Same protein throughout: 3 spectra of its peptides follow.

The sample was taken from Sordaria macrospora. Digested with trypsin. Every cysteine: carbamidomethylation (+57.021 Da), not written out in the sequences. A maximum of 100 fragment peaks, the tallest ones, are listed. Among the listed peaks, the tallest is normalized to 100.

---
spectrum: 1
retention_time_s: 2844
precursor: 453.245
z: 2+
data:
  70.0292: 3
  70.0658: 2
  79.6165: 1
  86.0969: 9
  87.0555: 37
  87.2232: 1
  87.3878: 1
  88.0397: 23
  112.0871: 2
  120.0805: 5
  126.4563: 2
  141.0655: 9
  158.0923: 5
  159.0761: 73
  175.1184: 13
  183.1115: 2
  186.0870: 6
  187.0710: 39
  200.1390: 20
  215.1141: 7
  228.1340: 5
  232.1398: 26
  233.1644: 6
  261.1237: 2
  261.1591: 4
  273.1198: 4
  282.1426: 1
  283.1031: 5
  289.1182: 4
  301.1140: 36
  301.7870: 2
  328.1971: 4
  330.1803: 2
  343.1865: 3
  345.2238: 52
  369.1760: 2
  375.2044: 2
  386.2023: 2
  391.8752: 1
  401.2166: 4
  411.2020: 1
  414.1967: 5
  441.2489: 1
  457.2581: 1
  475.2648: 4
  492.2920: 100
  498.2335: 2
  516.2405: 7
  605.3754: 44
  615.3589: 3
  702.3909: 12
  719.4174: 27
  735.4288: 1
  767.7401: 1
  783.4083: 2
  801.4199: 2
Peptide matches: {"DANLFLGR": 0.99}
Peak labels: Imm-L/I (86.0969); Imm-N (87.0555); a(1) (88.0397); Imm-R-NH3 (112.0871); Imm-F (120.0805); y(1)-NH3 (158.0923); a(2) (159.0761); y(1) (175.1184); int AN (186.0870); b(2) (187.0710); int NL-CO (200.1390); y(2)-NH3 (215.1141); int NL (228.1340); y(2) (232.1398); int LF-CO (233.1644); int LF (261.1591); a(3) (273.1198); b(3)-H2O (283.1031); b(3) (301.1140); y(3)-NH3 (328.1971); y(3) (345.2238); int NLF (375.2044); a(4) (386.2023); b(4) (414.1967); y(4)-NH3 (475.2648); y(4) (492.2920); y(5) (605.3754); y(6)-NH3 (702.3909); y(6) (719.4174)

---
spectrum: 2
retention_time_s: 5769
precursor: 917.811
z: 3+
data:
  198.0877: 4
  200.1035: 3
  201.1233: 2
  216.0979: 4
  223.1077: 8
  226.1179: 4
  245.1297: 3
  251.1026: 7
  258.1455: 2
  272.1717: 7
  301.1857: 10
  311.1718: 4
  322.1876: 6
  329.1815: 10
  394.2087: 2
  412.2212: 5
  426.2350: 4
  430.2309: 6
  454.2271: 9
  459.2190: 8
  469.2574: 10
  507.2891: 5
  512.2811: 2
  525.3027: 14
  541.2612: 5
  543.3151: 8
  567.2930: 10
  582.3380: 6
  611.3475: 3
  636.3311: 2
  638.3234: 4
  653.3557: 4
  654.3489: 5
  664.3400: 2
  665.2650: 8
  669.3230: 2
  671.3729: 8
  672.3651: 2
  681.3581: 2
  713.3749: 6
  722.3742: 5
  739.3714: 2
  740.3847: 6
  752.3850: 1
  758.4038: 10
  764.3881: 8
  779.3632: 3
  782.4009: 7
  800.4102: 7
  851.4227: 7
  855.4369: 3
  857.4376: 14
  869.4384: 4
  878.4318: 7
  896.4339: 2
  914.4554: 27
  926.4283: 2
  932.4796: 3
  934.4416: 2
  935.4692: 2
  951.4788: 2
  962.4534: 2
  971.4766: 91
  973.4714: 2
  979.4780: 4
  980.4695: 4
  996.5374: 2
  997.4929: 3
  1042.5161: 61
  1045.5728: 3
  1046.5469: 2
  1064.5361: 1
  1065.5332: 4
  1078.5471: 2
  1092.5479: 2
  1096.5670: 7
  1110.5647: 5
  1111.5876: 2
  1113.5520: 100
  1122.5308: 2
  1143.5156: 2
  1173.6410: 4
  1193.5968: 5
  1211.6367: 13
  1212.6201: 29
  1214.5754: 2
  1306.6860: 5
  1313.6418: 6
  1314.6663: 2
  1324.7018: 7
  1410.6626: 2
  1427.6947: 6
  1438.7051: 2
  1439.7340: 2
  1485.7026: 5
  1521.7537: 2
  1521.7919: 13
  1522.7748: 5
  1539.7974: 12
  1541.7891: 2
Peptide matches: {"TAGVTIQSPQLDINTVAAGGGSMLFFR": 0.99}
Peak labels: int QS-H2O (198.0877); int AAG (200.1035); int VT (201.1233); int QS (216.0979); int PQ (226.1179); int ML (245.1297); int GVT (258.1455); a(4) (301.1857); b(4)-H2O (311.1718); y(2) (322.1876); b(4) (329.1815); b(5)-H2O (412.2212); int IQSP (426.2350); b(5) (430.2309); int PQLD (454.2271); y(3) (469.2574); b(6)-H2O (525.3027); b(6) (543.3151); y(4) (582.3380); b(7)-H2O (653.3557); b(7)-NH3 (654.3489); b(7) (671.3729); int PQLDIN (681.3581); y(5) (713.3749); b(8)-H2O (740.3847); b(8) (758.4038); y(6)-H2O (782.4009); y(6) (800.4102); y(7) (857.4376); y(8)-H2O (896.4339); y(8) (914.4554); y(9) (971.4766); y(10) (1042.5161); y(11) (1113.5520); b(12)-H2O (1193.5968); b(12) (1211.6367); y(12) (1212.6201); b(13)-H2O (1306.6860); b(13) (1324.7018); y(14)-NH3 (1410.6626); y(14) (1427.6947); b(15)-H2O (1521.7919); b(15)-NH3 (1522.7748); b(15) (1539.7974)

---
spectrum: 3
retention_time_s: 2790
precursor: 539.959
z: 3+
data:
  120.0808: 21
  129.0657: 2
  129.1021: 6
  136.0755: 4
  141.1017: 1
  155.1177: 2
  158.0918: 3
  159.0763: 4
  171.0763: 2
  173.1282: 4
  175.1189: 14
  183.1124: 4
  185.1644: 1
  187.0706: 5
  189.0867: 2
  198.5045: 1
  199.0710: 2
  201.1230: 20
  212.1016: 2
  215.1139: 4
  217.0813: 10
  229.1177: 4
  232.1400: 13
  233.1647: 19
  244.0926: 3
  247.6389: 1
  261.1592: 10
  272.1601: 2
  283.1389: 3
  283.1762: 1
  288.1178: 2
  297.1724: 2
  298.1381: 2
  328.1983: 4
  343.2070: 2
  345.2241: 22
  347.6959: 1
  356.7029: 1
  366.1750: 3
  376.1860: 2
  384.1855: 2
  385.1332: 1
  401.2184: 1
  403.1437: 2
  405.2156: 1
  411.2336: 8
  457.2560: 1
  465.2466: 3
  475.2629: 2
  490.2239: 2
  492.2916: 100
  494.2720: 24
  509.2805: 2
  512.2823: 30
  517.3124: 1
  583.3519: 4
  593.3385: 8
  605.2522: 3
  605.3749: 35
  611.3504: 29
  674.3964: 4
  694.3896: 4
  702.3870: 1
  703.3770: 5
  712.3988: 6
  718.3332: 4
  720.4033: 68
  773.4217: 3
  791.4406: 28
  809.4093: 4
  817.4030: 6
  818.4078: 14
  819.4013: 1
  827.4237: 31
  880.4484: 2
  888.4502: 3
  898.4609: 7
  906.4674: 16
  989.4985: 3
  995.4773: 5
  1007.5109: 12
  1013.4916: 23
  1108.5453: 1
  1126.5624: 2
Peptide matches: {"KGGPATVTDAN[Deamidated]LFLGR": 0.99}
Peak labels: Imm-F (120.0808); y(1)-NH3 (158.0918); int DA-CO (159.0763); int TV-CO (173.1282); y(1) (175.1189); int TV-H2O (183.1124); int DA (187.0706); int TD-CO (189.0867); int TD-H2O (199.0710); int TV (201.1230); int GGP (212.1016); y(2)-NH3 (215.1139); int TD (217.0813); int N[Deamidated]L (229.1177); y(2) (232.1400); int LF-CO (233.1647); b(6)-H2O^2 (247.6389); int LF (261.1592); int ATV (272.1601); int GGPA (283.1389); int TDA (288.1178); b(7)-H2O^2 (297.1724); y(3)-NH3 (328.1983); y(3) (345.2241); b(8)-H2O^2 (347.6959); b(8)^2 (356.7029); int N[Deamidated]LF (376.1860); int TDAN[Deamidated] (403.1437); b(5) (411.2336); y(4)-NH3 (475.2629); y(4) (492.2916); b(6)-H2O (494.2720); b(6) (512.2823); a(7) (583.3519); b(7)-H2O (593.3385); y(5) (605.3749); b(7) (611.3504); b(8)-H2O (694.3896); y(6)-NH3 (703.3770); b(8) (712.3988); y(6) (720.4033); y(7) (791.4406); b(9)-H2O (809.4093); b(9) (827.4237); b(10)-H2O (880.4484); y(8)-H2O (888.4502); b(10) (898.4609); y(8) (906.4674); y(9)-H2O (989.4985); b(11)-H2O (995.4773); y(9) (1007.5109); b(11) (1013.4916); b(12) (1126.5624)

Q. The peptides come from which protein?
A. 5-oxoprolinase (SMACR_03136, A0A8S8ZXX1).

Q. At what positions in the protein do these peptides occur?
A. TAGVTIQSPQLDINTVAAGGGSMLFFR (368-394), KGGPATVTDANLFLGR (416-431), DANLFLGR (424-431).

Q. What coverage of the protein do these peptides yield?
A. In residues: 43 of 1364, or 3%.